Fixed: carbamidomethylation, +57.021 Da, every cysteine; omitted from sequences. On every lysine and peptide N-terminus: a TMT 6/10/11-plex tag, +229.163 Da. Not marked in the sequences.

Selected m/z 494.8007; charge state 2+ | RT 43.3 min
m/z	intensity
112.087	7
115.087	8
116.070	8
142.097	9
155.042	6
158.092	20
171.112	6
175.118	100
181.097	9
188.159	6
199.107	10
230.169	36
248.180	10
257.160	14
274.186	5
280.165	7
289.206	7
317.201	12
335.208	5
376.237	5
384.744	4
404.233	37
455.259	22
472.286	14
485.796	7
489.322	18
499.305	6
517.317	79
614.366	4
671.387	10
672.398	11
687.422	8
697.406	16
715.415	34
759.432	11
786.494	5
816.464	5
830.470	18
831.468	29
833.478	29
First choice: SSLPTVR
Estimated probability: 99%
Mods: only the fixed ones | Calculated mass: 987.5916 Da | Explained intensity: 74% | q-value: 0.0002 | Protein: Condensin complex subunit 1 (Ncapd2, Q8K2Z4) | Residues: 1056-1062 | Observed mass: 987.587 Da
Peaks accounted for: y1 +R (175.118) | y2 +V (274.186) | y4 +PT (472.286) | y6 +SL (672.398) | b1 +S (317.201) | b2 +S (404.233) | b3 +L (517.317) | b4 +P (614.366) | b5 +T (715.415) | y1-17 (158.092) | y2-17 (257.160) | y4-17 (455.259) | b3-18 (499.305) | b5-18 (697.406) | a1 (289.206) | a2 (376.237) | a3 (489.322) | a5 (687.422) | precursor-18^2+ (485.796) | int PT-28 (171.112) | int PT-18 (181.097) | int PT (199.107) | Imm-R-17 (112.087) | tag ion (230.169)

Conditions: Species of origin: Mus musculus. The sample: material: CD4+ T cell blasts; extract: streptavidin affinity purification; mixed: p110δ-AviTag vs control pull-down, unstimulated vs TCR-stimulated. enzyme=trypsin. Instrument: Q Exactive Plus, HCD.